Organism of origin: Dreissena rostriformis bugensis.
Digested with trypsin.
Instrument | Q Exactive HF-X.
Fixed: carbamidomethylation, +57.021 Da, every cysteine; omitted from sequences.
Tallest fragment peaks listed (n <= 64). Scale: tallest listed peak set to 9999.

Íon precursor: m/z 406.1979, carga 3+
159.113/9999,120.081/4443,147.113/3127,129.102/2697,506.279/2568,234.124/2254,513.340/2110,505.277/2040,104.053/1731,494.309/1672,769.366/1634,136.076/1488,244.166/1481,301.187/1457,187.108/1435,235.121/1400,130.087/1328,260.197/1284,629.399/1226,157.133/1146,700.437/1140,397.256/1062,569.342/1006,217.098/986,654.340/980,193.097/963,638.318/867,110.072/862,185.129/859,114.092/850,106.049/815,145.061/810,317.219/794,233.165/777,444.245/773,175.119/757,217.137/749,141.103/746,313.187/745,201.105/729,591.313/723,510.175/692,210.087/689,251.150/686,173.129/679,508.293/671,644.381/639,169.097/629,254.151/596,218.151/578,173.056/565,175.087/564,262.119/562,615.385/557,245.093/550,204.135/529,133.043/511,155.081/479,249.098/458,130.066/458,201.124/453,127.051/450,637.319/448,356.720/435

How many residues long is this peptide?
A total of 10 residues.

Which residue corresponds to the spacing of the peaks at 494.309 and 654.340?
The separation is 160.031, consistent with cysteine (C) with carbamidomethylation at residue mass 160.031.

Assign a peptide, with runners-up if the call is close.
  SVNFDCPHLK	99%

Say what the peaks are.
147.113 [y1] | 260.197 [y2] | 397.256 [y3] | 494.309 [y4] | 654.340 [y5] | 769.366 [y6] | 187.108 [b2] | 129.102 [y1-18] | 130.087 [y1-17] | 637.319 [y5-17] | 169.097 [b2-18] | 159.113 [a2] | 510.175 [int DCPH] | 110.072 [immonium H] | 120.081 [immonium F] | 133.043 [immonium C(cam)]

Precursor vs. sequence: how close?
With a calculated m/z of 406.1975, the error comes to +1.0 ppm.